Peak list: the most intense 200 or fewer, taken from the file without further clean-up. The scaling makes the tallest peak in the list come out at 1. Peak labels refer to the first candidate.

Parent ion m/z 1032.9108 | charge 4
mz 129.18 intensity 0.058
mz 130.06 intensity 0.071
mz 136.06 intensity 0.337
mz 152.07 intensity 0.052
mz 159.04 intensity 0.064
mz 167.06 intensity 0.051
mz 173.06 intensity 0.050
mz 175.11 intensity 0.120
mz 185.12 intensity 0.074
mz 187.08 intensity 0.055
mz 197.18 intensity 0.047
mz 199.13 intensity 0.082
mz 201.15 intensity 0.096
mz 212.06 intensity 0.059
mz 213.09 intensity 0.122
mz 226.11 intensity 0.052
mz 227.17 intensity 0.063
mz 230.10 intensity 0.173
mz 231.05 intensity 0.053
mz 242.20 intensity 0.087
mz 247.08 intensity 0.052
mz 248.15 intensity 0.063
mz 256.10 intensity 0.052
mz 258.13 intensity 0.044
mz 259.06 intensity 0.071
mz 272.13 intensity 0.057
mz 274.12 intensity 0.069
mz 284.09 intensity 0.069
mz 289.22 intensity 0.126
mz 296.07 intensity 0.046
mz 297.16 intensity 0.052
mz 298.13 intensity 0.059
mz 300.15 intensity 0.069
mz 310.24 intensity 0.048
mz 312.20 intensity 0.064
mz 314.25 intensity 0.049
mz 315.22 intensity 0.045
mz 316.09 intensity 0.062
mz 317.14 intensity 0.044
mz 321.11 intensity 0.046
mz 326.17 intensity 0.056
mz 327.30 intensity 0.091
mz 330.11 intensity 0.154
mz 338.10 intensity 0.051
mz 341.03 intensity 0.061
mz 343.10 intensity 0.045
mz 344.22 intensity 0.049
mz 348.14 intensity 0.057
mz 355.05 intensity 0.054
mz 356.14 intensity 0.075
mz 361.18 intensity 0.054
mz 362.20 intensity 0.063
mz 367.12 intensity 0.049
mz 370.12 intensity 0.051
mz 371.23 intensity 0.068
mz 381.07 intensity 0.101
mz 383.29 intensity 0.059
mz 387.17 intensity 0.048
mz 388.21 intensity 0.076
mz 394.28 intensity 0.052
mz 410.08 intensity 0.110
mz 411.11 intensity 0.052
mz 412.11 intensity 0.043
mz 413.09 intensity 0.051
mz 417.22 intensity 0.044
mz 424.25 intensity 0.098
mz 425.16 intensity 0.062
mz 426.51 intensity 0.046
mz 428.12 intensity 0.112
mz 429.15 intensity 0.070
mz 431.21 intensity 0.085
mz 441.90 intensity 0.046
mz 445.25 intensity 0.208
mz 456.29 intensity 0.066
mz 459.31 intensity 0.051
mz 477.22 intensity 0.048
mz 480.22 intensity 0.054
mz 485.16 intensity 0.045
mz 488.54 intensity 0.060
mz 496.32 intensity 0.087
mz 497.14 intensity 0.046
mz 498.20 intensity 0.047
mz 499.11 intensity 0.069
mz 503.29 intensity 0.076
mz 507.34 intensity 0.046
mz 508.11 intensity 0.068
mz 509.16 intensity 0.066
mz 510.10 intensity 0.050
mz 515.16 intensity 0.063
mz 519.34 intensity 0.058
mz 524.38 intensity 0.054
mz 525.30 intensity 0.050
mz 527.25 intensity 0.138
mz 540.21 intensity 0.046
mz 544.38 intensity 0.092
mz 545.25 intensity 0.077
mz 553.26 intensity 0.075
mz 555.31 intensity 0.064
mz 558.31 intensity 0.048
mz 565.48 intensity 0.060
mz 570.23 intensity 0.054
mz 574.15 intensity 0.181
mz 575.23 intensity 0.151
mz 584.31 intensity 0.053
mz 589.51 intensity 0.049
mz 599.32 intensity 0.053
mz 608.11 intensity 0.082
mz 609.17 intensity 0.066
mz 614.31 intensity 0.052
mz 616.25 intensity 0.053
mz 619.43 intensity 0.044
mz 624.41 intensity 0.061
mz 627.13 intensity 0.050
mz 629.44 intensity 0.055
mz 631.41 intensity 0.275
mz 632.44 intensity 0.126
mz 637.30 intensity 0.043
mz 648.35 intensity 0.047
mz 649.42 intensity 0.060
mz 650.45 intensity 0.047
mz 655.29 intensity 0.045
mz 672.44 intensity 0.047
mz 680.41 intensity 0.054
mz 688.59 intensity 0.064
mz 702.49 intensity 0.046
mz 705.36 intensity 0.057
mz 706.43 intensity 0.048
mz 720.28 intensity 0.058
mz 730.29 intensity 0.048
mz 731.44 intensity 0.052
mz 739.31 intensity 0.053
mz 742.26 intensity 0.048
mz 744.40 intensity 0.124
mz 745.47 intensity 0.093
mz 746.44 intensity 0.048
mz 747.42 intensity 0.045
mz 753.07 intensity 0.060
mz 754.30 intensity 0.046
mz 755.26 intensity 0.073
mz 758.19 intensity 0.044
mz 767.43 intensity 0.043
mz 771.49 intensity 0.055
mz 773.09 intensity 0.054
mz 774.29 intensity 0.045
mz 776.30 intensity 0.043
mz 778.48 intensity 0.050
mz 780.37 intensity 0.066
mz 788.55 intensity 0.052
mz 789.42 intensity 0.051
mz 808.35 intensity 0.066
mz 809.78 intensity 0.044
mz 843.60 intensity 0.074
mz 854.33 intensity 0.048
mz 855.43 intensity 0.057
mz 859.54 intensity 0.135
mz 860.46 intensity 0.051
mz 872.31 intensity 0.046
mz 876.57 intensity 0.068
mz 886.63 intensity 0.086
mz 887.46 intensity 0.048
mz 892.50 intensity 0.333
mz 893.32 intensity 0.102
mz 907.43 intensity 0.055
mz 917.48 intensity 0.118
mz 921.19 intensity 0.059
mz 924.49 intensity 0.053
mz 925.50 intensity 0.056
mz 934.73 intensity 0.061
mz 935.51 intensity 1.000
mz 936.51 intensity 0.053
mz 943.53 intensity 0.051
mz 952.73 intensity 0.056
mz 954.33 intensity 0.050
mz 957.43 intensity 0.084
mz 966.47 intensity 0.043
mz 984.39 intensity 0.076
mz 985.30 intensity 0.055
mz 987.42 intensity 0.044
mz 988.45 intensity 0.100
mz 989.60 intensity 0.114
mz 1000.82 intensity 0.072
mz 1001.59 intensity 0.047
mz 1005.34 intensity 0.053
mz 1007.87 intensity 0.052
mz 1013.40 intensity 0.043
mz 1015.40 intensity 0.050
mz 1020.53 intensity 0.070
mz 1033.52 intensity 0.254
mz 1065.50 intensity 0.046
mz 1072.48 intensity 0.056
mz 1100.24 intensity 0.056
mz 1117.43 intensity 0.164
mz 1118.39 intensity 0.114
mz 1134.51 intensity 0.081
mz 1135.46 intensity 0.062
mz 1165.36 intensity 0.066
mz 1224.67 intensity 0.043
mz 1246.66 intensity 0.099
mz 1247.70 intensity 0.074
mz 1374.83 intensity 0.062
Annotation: -
Sequence: unknown
Observed mass: 4127.614 Da

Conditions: Sample species: Mus musculus. The spectra were recorded on Orbitrap Fusion Lumos. Fragment m/z values are accurate only to about 0.5.